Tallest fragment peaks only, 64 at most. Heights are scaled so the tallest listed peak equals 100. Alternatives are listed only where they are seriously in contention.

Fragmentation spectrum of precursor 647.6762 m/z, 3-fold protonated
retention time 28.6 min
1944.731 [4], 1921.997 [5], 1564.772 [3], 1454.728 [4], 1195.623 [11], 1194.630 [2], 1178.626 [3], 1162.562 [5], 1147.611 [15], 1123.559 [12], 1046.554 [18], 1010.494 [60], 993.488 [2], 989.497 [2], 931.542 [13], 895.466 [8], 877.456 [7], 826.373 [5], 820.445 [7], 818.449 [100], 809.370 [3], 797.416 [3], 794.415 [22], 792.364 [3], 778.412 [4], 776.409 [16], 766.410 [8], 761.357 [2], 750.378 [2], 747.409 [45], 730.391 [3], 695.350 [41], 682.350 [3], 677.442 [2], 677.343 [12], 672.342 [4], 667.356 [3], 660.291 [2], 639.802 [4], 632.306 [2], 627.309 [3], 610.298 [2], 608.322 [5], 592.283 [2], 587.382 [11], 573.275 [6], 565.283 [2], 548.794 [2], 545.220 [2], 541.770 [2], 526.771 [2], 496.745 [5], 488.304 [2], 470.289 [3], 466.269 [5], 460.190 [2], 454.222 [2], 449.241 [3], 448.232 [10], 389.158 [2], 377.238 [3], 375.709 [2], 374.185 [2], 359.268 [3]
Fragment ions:
y3 +LVK	359.27
y4 +E	488.30
y5 +V	587.38
y6 +C(cam)	747.41
y7 +A	818.45
y8 +I	931.54
y8++	466.27
y9 +D	1046.55
y10 +T	1147.61
y12++ +SV	667.36
b6	608.32
b7 +S	695.35
b8 +V	794.42
b9 +T	895.47
b9++	448.23
b10 +D	1010.49
b11 +I	1123.56
b12 +A	1194.63
y4-H2O	470.29
y6-NH3	730.39
b7-H2O	677.34
b8-H2O	776.41
b9-H2O	877.46
b10-H2O++	496.75
b15-H2O	1564.77
internal-DIAC(cam)	460.19
Assignment: ALTHANSVTDIAC(cam)VELVK
Match confidence: 0.99
Modified residues: carbamidomethylation on C13
Share of listed intensity explained: 77%
Cleavages seen: 10 of 17
Residues whose order the peaks leave open: A1-N6, L16-K18

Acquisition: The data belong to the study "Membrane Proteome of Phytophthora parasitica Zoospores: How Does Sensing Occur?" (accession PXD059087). Organism(s): Phytophthora nicotianae. Recorded for this sample: material: zoospore flagella membrane fraction; time: zoospore stage; medium: V8 liquid medium, then 2% water agar for 7 days, zoospores released in water; extract: membrane-enriched (Mem-PER), SDS-PAGE gel band in-gel tryptic digest. Proteins were proteolysed with trypsin. Note that the instrument was timsTOF Pro.